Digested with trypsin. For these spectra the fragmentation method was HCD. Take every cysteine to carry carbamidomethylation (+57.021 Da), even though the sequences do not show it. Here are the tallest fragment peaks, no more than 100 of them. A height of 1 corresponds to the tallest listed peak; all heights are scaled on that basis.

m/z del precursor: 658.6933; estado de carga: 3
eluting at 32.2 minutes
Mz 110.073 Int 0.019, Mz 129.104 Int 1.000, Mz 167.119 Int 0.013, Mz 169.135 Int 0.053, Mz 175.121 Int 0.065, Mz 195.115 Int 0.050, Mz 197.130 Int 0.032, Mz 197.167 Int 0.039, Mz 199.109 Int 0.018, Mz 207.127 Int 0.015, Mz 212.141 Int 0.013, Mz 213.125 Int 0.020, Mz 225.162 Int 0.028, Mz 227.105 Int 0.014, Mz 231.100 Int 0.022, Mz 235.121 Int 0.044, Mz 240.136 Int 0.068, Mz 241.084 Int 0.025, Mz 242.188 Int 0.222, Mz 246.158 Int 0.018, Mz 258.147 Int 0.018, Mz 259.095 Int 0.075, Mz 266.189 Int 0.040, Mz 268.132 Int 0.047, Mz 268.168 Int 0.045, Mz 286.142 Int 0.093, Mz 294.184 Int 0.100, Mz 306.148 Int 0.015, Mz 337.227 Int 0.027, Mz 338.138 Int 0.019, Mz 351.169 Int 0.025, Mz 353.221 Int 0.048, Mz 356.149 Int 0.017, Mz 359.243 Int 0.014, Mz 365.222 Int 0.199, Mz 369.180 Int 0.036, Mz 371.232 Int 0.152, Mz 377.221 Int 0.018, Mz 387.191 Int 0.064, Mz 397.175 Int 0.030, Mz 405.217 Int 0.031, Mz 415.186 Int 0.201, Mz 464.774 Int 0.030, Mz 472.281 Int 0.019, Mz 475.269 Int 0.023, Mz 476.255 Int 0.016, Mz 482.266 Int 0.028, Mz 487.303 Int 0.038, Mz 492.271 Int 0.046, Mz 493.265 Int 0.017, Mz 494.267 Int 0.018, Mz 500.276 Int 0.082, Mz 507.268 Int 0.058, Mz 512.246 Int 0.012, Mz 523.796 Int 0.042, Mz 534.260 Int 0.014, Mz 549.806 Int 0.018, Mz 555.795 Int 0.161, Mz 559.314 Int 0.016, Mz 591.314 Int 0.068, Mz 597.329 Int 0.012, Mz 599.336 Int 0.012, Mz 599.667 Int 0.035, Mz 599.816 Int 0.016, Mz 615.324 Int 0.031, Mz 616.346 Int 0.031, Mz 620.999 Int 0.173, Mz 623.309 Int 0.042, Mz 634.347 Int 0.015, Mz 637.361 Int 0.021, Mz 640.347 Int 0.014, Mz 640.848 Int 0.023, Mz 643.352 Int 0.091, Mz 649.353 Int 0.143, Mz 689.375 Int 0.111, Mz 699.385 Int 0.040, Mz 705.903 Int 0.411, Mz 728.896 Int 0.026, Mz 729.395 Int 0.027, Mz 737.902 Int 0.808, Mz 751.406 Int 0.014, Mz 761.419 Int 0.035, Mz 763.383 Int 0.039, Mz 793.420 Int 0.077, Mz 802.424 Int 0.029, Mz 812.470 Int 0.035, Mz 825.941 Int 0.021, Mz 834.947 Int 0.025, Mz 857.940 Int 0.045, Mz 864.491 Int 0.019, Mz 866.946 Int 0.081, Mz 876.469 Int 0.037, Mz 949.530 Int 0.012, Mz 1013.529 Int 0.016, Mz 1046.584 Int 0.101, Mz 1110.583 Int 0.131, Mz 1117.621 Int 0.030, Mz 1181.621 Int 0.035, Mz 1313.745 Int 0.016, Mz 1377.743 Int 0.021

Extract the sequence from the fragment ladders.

Taking the precursor at m/z 658.6933 with its charge of 3+, we get a neutral mass of 1973.058 Da.

y series, C-terminal end first, starting from the mass of water plus a proton (19.018):
y1 175.121: +156.103 = R
y2 246.158: +71.037 = A
y3 359.243: +113.085 = L/I
y4 487.303: +128.060 = Q
y5 616.346: +129.043 = E
y6 763.383: +147.037 = M(+15.99)
y7 876.469: +113.086 = L/I
y8 1013.529: +137.060 = H
y9 1110.583: +97.054 = P
y10 1181.621: +71.038 = A
y12 1377.743: +196.122 = a gap that may be P + V (this step gives no order)
The whole peptide (MH+) lies 596.32 above the last y ion, matching a gap of unknown composition

The b-ion series, read from the N-terminus, with a start of 1.007 (one proton):
b2 242.188: +241.181 = a gap that may be K + L/I (this step gives no order)
b3 371.232: +129.044 = E
b4 500.276: +129.044 = E
b5 597.329: +97.053 = P
b(n) 864.491: +267.162 = a gap of unknown composition

That gives {241.181}EEP{196.122}APHLM[+15.9949]EQLAR; these steps do not settle the rest. Any L could be I.

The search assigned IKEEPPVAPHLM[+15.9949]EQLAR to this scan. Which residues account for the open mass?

IK weighs 241.179, for the gap of 241.181.
PV weighs 196.121, for the gap of 196.122.
Its calculated mass is 1973.040 Da, and the precursor gives 1973.058.

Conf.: 99%
Ion assignments: 110.073 imm. H; 175.121 y1; 225.162 b2-17; 242.188 b2; 246.158 y2; 268.168 int. PVA; 294.184 int. PPV; 338.138 int. EEP-18; 353.221 b3-18; 356.149 int. EEP; 359.243 y3; 365.222 int. PPVA; 369.180 int. KEE-18; 371.232 b3; 387.191 int. KEE; 472.281 a4; 475.269 y8-64^2; 482.266 b4-18; 487.303 y4; 500.276 b4; 507.268 y8^2; 523.796 y9-64^2; 549.806 b10^2; 555.795 y9^2; 559.314 y10-64^2; 591.314 y10^2; 597.329 b5; 599.336 int. PPVAPH; 616.346 y5; 620.999 y16^3; 637.361 p-64^3; 640.848 y11^2; 689.375 y12^2; 699.385 y6-64; 705.903 y13-64^2; 728.896 y13-18^2; 729.395 y13-17^2; 737.902 y13^2; 763.383 y6; 793.420 y14-18^2; 802.424 y14^2; 812.470 y7-64; 834.947 y15-64^2; 857.940 y15-18^2; 864.491 b8; 866.946 y15^2; 876.469 y7; 949.530 y8-64; 1013.529 y8; 1046.584 y9-64; 1110.583 y9; 1117.621 y10-64; 1181.621 y10; 1313.745 y12-64; 1377.743 y12